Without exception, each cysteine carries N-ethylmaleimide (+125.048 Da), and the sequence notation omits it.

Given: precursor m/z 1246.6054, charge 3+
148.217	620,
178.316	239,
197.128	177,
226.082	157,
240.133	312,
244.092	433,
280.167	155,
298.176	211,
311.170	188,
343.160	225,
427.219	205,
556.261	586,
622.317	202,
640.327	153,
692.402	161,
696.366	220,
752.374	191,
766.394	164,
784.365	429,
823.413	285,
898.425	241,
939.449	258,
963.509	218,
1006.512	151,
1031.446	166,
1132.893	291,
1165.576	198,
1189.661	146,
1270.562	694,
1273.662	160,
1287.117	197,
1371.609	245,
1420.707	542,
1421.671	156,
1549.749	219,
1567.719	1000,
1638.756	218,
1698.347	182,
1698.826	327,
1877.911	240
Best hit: ENVPTVEEPVAPVVAAEEPAAAPVTPAAAESSDEEHK, very likely, 90%
PTMs: none; Calculated monoisotopic mass: 3736.7956 Da; Share of listed intensity explained: 70%; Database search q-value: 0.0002; Taxon: Rhodotorula toruloides
Ions assigned: 197.128: VP internal, 226.082: b2-H2O, 240.133: PAA internal, 244.092: b2, 280.167: VPT-H2O internal, 298.176: VPT internal, 311.170: NVP internal, 343.160: b3, 427.219: PTVE internal, 556.261: PTVEE internal, 622.317: b6-H2O, 640.327: b6, 784.365: y15++, 898.425: b8, 939.449: y19++, 1031.446: y9, 1165.576: b11, 1270.562: y12, 1287.117: y26++, 1371.609: y13, 1420.707: y29++, 1549.749: y31++, 1567.719: y15, 1638.756: y16, 1698.347: y34++, 1877.911: y19

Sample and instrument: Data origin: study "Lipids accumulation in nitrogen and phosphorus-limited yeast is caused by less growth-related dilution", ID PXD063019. The study covers Yarrowia lipolytica and Rhodotorula toruloides. Experimental condition: strain: IFO0880; material: cells; method: label-free data-dependent acquisition, Orbitrap Fusion Lumos. The digesting enzyme was trypsin. Which fragmentation method? HCD.